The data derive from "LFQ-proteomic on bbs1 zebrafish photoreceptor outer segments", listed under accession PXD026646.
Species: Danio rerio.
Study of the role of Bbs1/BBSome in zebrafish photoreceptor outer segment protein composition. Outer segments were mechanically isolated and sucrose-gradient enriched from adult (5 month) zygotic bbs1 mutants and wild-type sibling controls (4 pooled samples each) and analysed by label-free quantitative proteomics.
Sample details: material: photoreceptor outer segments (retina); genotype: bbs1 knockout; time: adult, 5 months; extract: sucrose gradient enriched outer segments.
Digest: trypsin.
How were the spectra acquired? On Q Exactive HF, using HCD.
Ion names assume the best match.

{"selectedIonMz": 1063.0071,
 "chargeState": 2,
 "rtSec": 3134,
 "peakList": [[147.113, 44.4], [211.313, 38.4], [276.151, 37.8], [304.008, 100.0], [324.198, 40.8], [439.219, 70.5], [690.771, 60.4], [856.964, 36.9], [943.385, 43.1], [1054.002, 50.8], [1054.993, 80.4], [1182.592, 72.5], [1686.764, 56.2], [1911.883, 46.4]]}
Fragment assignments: 147.11 = y1, 276.15 = y2, 943.39 = y8, 1182.59 = b10, 1686.76 = b15
Best match: RVNEIAEQLESTNSDYEK
Probability: 60%
Measured neutral mass: 2124.000 Da